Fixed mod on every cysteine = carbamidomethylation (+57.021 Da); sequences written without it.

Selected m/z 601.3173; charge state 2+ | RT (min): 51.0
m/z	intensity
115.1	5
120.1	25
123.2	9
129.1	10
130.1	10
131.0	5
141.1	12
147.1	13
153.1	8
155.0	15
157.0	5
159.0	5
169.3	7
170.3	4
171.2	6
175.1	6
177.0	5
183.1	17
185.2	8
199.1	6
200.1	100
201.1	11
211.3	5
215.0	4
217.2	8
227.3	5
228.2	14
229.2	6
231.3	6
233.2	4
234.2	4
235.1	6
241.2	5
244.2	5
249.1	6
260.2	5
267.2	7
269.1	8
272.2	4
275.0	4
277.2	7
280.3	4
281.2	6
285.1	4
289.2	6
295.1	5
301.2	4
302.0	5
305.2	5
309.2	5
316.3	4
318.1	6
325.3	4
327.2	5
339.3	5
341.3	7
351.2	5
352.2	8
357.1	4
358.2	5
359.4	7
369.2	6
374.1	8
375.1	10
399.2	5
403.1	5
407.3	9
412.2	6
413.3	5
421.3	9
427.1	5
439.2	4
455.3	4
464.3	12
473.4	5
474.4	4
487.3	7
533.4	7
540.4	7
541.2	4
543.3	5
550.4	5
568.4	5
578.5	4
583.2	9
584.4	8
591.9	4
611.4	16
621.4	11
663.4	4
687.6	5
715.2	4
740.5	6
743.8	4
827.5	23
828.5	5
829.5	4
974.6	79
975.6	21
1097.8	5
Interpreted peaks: 147.1 y1, 260.2 y2, 407.3 y3, 464.3 y4, 611.4 y5, 740.5 y6, 827.5 y7, 974.6 y8, 228.2 b2, 375.1 b3, 129.1 y1-H2O, 130.1 y1-NH3, 358.2 b3-NH3, 200.1 a2, 120.1 imm. F, 828.5 y7 isotope, 975.6 y8 isotope
Suggested sequence: NIFSEFGFLK - 99%
Modifications: none
Mass error: +1.8 ppm
Bond coverage: 8 of 9
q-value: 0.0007

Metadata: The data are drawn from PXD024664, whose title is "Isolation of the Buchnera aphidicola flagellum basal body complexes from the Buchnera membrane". Organism of origin: Buchnera aphidicola str. APS (Acyrthosiphon pisum). Conditions of this sample: strain: APS (symbiont of Acyrthosiphon pisum); material: Buchnera cells isolated from pea aphids; host: Acyrthosiphon pisum line LSR1, 4th instar. Proteins were cut into peptides with trypsin. Run on Orbitrap Fusion. Low-resolution MS/MS; allow 0.5 m/z on fragment masses.